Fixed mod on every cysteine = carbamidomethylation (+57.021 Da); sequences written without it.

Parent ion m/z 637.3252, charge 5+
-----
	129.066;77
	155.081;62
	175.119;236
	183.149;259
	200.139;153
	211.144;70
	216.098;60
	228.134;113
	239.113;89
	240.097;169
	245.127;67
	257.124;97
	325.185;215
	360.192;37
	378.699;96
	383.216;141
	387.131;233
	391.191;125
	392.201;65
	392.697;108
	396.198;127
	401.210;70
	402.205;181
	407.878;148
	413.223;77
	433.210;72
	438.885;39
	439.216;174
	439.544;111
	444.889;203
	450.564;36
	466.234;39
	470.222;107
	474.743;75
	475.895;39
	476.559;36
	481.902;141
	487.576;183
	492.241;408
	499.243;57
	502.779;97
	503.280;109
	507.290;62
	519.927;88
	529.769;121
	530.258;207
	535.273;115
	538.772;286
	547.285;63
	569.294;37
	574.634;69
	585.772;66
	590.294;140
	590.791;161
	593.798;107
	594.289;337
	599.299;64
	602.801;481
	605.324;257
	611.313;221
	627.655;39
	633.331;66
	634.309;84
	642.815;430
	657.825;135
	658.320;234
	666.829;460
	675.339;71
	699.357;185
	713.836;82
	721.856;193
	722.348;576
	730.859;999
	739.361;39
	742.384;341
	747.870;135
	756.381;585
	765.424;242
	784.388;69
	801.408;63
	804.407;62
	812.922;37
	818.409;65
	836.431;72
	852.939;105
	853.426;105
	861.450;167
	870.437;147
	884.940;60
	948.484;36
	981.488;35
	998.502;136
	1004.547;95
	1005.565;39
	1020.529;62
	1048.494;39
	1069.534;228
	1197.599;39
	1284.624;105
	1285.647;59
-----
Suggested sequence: QQRPGPHFQQQQPLNLSQAQQHITTDR picked at isotope +1
Estimated confidence: highly likely
Modifications: none | Chemical formula: C135H213N47O43 | Cleavages seen: 21 of 26 | From protein: Homeodomain-interacting protein kinase 2 (HIPK2, Q9H2X6) | Measured neutral mass: 3181.590 Da (M+1 peak) | Order not shown by the fragments: P4-H7, T25-D26
Fragment ions: y1 (175.119), y3 (391.191), y4 (492.241), y5 (605.324), y6 (742.384), y7 (870.437), y8 (998.502), y9 (1069.534), y9^2 (535.273), y10 (1197.599), y10^2 (599.299), y11 (1284.624), y11^2 (642.815), y12^2 (699.357), y13^2 (756.381), y14^2 (812.922), y15^2 (861.450), y15^3 (574.634), b2 (257.124), b3 (413.223), b7 (801.408), b7^2 (401.210), b8 (948.484), b8^2 (474.743), b9^2 (538.772), b10^2 (602.801), b10^3 (402.205), b11^2 (666.829), b11^3 (444.889), b12^2 (730.859), b12^3 (487.576), b13^3 (519.927), b16^3 (633.331), y7-NH3 (853.426), y10-H2O^2 (590.294), y10-NH3^2 (590.791), y11-NH3^2 (634.309), y13-NH3^2 (747.870), y14-NH3^2 (804.407), y15-NH3^2 (852.939), b2-H2O (239.113), b2-NH3 (240.097), b3-NH3 (396.198), b7-NH3 (784.388), b7-H2O^2 (392.201), b7-NH3^2 (392.697), b8-NH3^2 (466.234), b9-H2O^2 (529.769), b9-NH3^2 (530.258), b10-H2O^2 (593.798), b10-NH3^2 (594.289), b11-H2O^2 (657.825), b11-NH3^2 (658.320), b12-H2O^2 (721.856), b12-NH3^2 (722.348), int. PG (155.081), int. PL-CO (183.149), int. LN-CO (200.139), int. PL (211.144), int. SQ (216.098), int. LN (228.134), int. PLN (325.185)

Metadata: Source species: Homo sapiens. Proteolysis was carried out with trypsin. Fragmentation type: HCD.